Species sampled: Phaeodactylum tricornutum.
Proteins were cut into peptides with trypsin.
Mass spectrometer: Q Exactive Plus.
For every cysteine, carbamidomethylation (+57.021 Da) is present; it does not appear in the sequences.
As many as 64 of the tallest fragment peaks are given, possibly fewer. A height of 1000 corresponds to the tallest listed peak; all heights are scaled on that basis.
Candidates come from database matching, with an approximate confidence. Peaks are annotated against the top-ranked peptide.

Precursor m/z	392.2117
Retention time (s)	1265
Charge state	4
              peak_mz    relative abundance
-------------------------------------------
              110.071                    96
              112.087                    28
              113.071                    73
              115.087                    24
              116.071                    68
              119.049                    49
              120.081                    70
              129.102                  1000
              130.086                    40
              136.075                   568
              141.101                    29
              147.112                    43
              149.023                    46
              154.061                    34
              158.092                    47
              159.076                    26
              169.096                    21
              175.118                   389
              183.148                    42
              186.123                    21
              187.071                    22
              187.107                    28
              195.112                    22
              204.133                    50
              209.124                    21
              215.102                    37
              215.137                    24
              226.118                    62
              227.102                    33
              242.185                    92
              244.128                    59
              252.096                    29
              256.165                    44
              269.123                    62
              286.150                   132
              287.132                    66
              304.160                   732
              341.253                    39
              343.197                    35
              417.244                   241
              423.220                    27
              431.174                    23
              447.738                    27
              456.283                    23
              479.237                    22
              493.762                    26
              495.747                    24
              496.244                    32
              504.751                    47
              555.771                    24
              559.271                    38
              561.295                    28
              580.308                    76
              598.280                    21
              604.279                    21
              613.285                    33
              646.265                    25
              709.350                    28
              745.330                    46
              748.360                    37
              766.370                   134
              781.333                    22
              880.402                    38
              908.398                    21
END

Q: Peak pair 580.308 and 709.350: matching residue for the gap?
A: The gap is 129.042, which matches glutamate (E), residue mass 129.043.

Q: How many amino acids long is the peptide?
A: Peptide length = 13 residues.

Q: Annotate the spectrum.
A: 175.118 is y1, 304.160 is y2, 417.244 is y3, 209.124 is y3^2, 580.308 is y4, 709.350 is y5, 766.370 is y6, 447.738 is y7^2, 555.771 is y9^2, 613.285 is y10^2, 242.185 is b2, 341.253 is b3, 456.283 is b4, 493.762 is b9^2, 158.092 is y1-NH3, 286.150 is y2-H2O, 287.132 is y2-NH3, 748.360 is y6-H2O, 496.244 is y8-H2O^2, 604.279 is y10-H2O^2, 159.076 is internal GE-CO, 186.123 is internal KG, 187.071 is internal GE, 187.107 is internal VD-CO, 215.102 is internal VD, 244.128 is internal DK, 343.197 is internal KVD, 431.174 is internal VDTD, 112.087 is imm(R-NH3), 136.075 is imm(Y)

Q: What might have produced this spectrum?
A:
1. IKVDTDKGEYIER (99%)

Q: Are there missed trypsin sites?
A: After K2 and K7; 2 in total.